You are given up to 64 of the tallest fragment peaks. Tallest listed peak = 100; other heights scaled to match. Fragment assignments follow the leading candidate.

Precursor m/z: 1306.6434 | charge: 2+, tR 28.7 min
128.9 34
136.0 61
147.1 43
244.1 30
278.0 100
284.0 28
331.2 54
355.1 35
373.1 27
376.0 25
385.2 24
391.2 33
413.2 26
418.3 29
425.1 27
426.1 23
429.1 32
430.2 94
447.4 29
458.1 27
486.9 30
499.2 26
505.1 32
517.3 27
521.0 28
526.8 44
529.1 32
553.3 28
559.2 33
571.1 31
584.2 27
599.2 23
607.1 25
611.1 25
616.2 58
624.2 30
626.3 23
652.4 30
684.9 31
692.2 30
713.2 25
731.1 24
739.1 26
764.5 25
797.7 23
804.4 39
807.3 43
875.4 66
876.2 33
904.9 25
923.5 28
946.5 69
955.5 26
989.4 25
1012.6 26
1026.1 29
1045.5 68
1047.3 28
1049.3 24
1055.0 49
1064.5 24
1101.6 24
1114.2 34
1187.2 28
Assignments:
147.1	y(1)
331.2	y(3)
430.2	y(4)
804.4	y(8)
875.4	y(9)
946.5	y(10)
1045.5	y(11)
1055.0	y(22)²⁺
278.0	b(2)
391.2	b(3)
505.1	b(4)
652.4	b(5)
128.9	y(1)-H2O
413.2	y(4)-NH3
373.1	b(3)-H2O
692.2	b(6)-NH3
624.2	a(5)
876.2	y(9) 13C
Peptide call: YNINFGGVGEGESNEVAATSSVVAIK
Reliability: almost certain, 99%
Calculated mass: 2611.2766 Da | Precursor mass error: -1.7 ppm | Matched intensity: 39% | Backbone bonds with an ion: 11 of 25 | From protein: DREF transcription factor (Dref, O96083) | Taxon: Drosophila melanogaster | Measured neutral mass: 2611.272 Da | Order not fixed by the main ion series: Y1-N2, G6-E15, T19-V22, A24-I25

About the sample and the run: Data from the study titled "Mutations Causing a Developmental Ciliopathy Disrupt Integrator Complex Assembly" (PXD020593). Species listed for the study: Drosophila melanogaster and Homo sapiens. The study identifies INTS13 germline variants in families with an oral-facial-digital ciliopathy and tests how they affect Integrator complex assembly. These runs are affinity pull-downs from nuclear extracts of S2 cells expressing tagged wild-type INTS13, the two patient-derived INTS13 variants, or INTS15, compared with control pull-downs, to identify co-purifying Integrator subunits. Sample conditions: strain: S2. Enzyme: trypsin. The peptides were measured on Orbitrap Fusion. MS2 resolution: low (0.5 m/z tolerance).